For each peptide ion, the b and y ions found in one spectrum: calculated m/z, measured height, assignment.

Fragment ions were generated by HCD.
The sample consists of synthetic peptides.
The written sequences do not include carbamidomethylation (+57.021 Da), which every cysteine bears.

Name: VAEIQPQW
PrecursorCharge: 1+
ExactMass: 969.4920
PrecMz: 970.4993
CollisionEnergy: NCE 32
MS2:
* mass 171.113 y 21 assignment b2
* mass 205.097 y 2 assignment y1
* mass 300.155 y 51 assignment b3
* mass 333.156 y 18 assignment y2
* mass 413.239 y 15 assignment b4
* mass 430.208 y 100 assignment y3
* mass 541.298 y 6 assignment b5
* mass 638.351 y 4 assignment b6
//

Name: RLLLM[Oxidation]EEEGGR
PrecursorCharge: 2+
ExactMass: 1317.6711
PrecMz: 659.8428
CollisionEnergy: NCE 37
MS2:
* mass 175.119 y 49 assignment y1
* mass 232.140 y 5 assignment y2
* mass 270.192 y 9 assignment b2
* mass 289.162 y 100 assignment y3
* mass 322.202 y 2 assignment b5++
* mass 383.277 y 18 assignment b3
* mass 418.204 y 60 assignment y4
* mass 468.708 y 2 assignment y8++
* mass 496.361 y 30 assignment b4
* mass 547.247 y 41 assignment y5
* mass 643.396 y 5 assignment b5
* mass 676.290 y 23 assignment y6
* mass 772.439 y 10 assignment b6
* mass 823.325 y 3 assignment y7
* mass 901.481 y 8 assignment b7
* mass 936.409 y 3 assignment y8
* mass 1030.524 y 6 assignment b8
* mass 1049.493 y 3 assignment y9
* mass 1087.545 y 2 assignment b9
* mass 1144.567 y 4 assignment b10
* mass 1162.577 y 6 assignment y10
//

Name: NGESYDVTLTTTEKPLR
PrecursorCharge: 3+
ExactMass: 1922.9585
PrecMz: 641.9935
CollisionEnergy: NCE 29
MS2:
* mass 172.072 y 54 assignment b2
* mass 175.119 y 11 assignment y1
* mass 288.203 y 1 assignment y2
* mass 301.114 y 53 assignment b3
* mass 372.224 y 4 assignment y6++
* mass 385.256 y 30 assignment y3
* mass 388.146 y 8 assignment b4
* mass 422.748 y 6 assignment y7++
* mass 473.272 y 19 assignment y8++
* mass 513.351 y 24 assignment y4
* mass 529.814 y 22 assignment y9++
* mass 580.338 y 66 assignment y10++
* mass 629.872 y 51 assignment y11++
* mass 687.385 y 87 assignment y12++
* mass 743.441 y 22 assignment y6
* mass 768.917 y 59 assignment y13++
* mass 812.433 y 100 assignment y14++
* mass 844.489 y 37 assignment y7
* mass 876.954 y 19 assignment y15++
* mass 905.465 y 18 assignment y16++
* mass 945.536 y 70 assignment y8
* mass 1058.620 y 29 assignment y9
* mass 1159.668 y 41 assignment y10
* mass 1258.737 y 4 assignment y11
* mass 1373.763 y 6 assignment y12
//

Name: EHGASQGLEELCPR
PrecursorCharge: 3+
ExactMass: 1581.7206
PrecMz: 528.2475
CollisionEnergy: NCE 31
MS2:
* mass 175.119 y 11 assignment y1
* mass 267.109 y 8 assignment b2
* mass 272.172 y 43 assignment y2
* mass 273.147 y 4 assignment y4++
* mass 305.633 y 2 assignment b6++
* mass 324.130 y 2 assignment b3
* mass 334.143 y 5 assignment b7++
* mass 390.685 y 2 assignment b8++
* mass 395.167 y 5 assignment b4
* mass 432.202 y 47 assignment y3
* mass 482.199 y 6 assignment b5
* mass 545.286 y 57 assignment y4
* mass 610.258 y 6 assignment b6
* mass 667.279 y 83 assignment b7
* mass 674.329 y 65 assignment y5
* mass 780.363 y 24 assignment b8
* mass 803.372 y 100 assignment y6
* mass 909.406 y 10 assignment b9
* mass 916.456 y 4 assignment y7
* mass 973.477 y 8 assignment y8
* mass 1038.449 y 9 assignment b10
//

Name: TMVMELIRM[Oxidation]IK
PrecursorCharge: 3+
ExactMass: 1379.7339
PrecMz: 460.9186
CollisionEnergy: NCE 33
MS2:
* mass 147.113 y 44 assignment y1
* mass 233.095 y 43 assignment b2
* mass 260.197 y 14 assignment y2
* mass 332.164 y 12 assignment b3
* mass 395.254 y 15 assignment y6++
* mass 459.776 y 16 assignment y7++
* mass 525.296 y 100 assignment y8++
* mass 563.333 y 12 assignment y4
* mass 574.830 y 88 assignment y9++
* mass 640.350 y 20 assignment y10++
* mass 676.417 y 26 assignment y5
* mass 789.502 y 32 assignment y6
* mass 918.544 y 49 assignment y7
* mass 1049.585 y 28 assignment y8
//

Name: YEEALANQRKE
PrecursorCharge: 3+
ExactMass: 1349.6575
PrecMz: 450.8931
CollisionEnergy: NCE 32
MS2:
* mass 148.060 y 6 assignment y1
* mass 276.155 y 6 assignment y2
* mass 293.113 y 33 assignment b2
* mass 337.683 y 11 assignment y5++
* mass 373.201 y 32 assignment y6++
* mass 422.156 y 5 assignment b3
* mass 429.743 y 39 assignment y7++
* mass 432.257 y 13 assignment y3
* mass 465.262 y 36 assignment y8++
* mass 493.193 y 4 assignment b4
* mass 529.783 y 35 assignment y9++
* mass 538.262 y 2 assignment b9++
* mass 560.315 y 21 assignment y4
* mass 594.304 y 20 assignment y10++
* mass 674.358 y 64 assignment y5
* mass 745.395 y 100 assignment y6
* mass 858.479 y 26 assignment y7
* mass 929.516 y 14 assignment y8
//

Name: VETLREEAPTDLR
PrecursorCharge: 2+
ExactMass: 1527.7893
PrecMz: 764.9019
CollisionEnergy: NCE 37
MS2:
* mass 175.119 y 18 assignment y1
* mass 229.118 y 9 assignment b2
* mass 288.203 y 100 assignment y2
* mass 330.166 y 5 assignment b3
* mass 599.351 y 3 assignment b5
* mass 601.330 y 5 assignment y5
* mass 650.846 y 5 assignment y11++
* mass 672.367 y 7 assignment y6
* mass 728.394 y 1 assignment b6
* mass 801.410 y 4 assignment y7
* mass 857.436 y 7 assignment b7
* mass 928.473 y 6 assignment b8
* mass 930.453 y 6 assignment y8
* mass 1126.574 y 2 assignment b10
* mass 1241.601 y 37 assignment b11
//

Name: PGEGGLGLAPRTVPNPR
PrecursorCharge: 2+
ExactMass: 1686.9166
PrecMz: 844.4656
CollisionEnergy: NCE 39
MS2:
* mass 155.081 y 66 assignment b2
* mass 175.119 y 91 assignment y1
* mass 272.172 y 80 assignment y2
* mass 284.124 y 50 assignment b3
* mass 398.167 y 21 assignment b5
* mass 468.772 y 21 assignment y8++
* mass 483.267 y 100 assignment y4
* mass 511.251 y 19 assignment b6
* mass 568.273 y 16 assignment b7
* mass 702.907 y 83 assignment y14++
* mass 708.883 y 20 assignment b15++
* mass 752.394 y 20 assignment b9
* mass 1177.680 y 42 assignment y11
* mass 1416.759 y 30 assignment b15
//

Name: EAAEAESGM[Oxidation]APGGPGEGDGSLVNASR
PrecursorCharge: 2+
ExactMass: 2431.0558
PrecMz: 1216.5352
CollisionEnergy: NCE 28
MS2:
* mass 175.119 y 7 assignment y1
* mass 201.087 y 11 assignment b2
* mass 262.151 y 11 assignment y2
* mass 272.124 y 11 assignment b3
* mass 333.188 y 10 assignment y3
* mass 401.167 y 8 assignment b4
* mass 447.231 y 33 assignment y4
* mass 472.204 y 7 assignment b5
* mass 546.299 y 13 assignment y5
* mass 601.246 y 8 assignment b6
* mass 659.383 y 6 assignment y6
* mass 688.278 y 5 assignment b7
* mass 735.353 y 16 assignment y16++
* mass 745.300 y 9 assignment b8
* mass 746.416 y 3 assignment y7
* mass 770.871 y 6 assignment y17++
* mass 803.437 y 29 assignment y8
* mass 872.900 y 1 assignment y19++
* mass 892.335 y 14 assignment b9
* mass 916.416 y 3 assignment y20++
* mass 963.372 y 20 assignment b10
* mass 975.485 y 22 assignment y10
* mass 980.937 y 1 assignment y21++
* mass 1016.455 y 2 assignment y22++
* mass 1104.528 y 4 assignment y11
* mass 1116.495 y 1 assignment y24++
* mass 1117.447 y 2 assignment b12
* mass 1161.549 y 3 assignment y12
* mass 1174.468 y 4 assignment b13
* mass 1258.602 y 25 assignment y13
* mass 1315.624 y 12 assignment y14
* mass 1372.645 y 8 assignment y15
* mass 1469.698 y 100 assignment y16
* mass 1540.735 y 17 assignment y17
* mass 1687.770 y 2 assignment y18
* mass 1744.792 y 4 assignment y19
* mass 1831.824 y 4 assignment y20
//

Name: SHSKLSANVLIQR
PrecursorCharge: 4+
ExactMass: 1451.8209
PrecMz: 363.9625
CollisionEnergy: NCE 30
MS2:
* mass 175.119 y 33 assignment y1
* mass 208.634 y 2 assignment y3++
* mass 225.098 y 24 assignment b2
* mass 277.158 y 1 assignment b5++
* mass 303.178 y 44 assignment y2
* mass 312.130 y 4 assignment b3
* mass 356.193 y 1 assignment b7++
* mass 413.214 y 9 assignment b8++
* mass 416.262 y 100 assignment y3
* mass 462.749 y 7 assignment b9++
* mass 529.346 y 10 assignment y4
* mass 553.309 y 6 assignment b5
* mass 640.341 y 3 assignment b6
* mass 711.378 y 1 assignment b7
* mass 825.421 y 13 assignment b8
//

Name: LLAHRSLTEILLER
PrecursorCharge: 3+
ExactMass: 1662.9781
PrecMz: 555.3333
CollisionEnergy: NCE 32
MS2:
* mass 175.119 y 6 assignment y1
* mass 227.175 y 12 assignment b2
* mass 265.668 y 1 assignment y4++
* mass 304.162 y 3 assignment y2
* mass 339.706 y 2 assignment b6++
* mass 396.248 y 2 assignment b7++
* mass 417.246 y 11 assignment y3
* mass 446.772 y 2 assignment b8++
* mass 511.293 y 12 assignment b9++
* mass 530.330 y 18 assignment y4
* mass 567.835 y 4 assignment b10++
* mass 615.364 y 7 assignment y10++
* mass 624.377 y 1 assignment b11++
* mass 643.414 y 10 assignment y5
* mass 683.894 y 21 assignment y11++
* mass 719.412 y 100 assignment y12++
* mass 772.456 y 7 assignment y6
* mass 775.954 y 27 assignment y13++
* mass 791.489 y 2 assignment b7
* mass 873.504 y 6 assignment y7
* mass 1021.579 y 6 assignment b9
* mass 1073.620 y 2 assignment y9
* mass 1134.663 y 2 assignment b10
//

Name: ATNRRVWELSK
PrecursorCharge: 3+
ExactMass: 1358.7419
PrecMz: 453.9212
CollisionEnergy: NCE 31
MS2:
* mass 147.113 y 22 assignment y1
* mass 173.092 y 3 assignment b2
* mass 234.145 y 14 assignment y2
* mass 300.172 y 5 assignment b5++
* mass 347.229 y 5 assignment y3
* mass 442.746 y 7 assignment b7++
* mass 459.264 y 1 assignment y7++
* mass 476.271 y 3 assignment y4
* mass 507.267 y 100 assignment b8++
* mass 537.314 y 1 assignment y8++
* mass 563.809 y 42 assignment b9++
* mass 594.336 y 11 assignment y9++
* mass 607.325 y 73 assignment b10++
* mass 644.860 y 1 assignment y10++
* mass 662.351 y 2 assignment y5
//

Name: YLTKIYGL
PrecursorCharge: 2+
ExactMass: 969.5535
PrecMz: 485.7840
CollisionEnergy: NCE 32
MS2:
* mass 132.102 y 24 assignment y1
* mass 189.123 y 25 assignment y2
* mass 277.155 y 42 assignment b2
* mass 352.187 y 18 assignment y3
* mass 378.202 y 3 assignment b3
* mass 465.271 y 11 assignment y4
* mass 506.297 y 33 assignment b4
* mass 593.366 y 18 assignment y5
* mass 619.381 y 18 assignment b5
* mass 694.413 y 100 assignment y6
* mass 782.445 y 5 assignment b6
* mass 807.497 y 17 assignment y7
* mass 839.466 y 4 assignment b7
//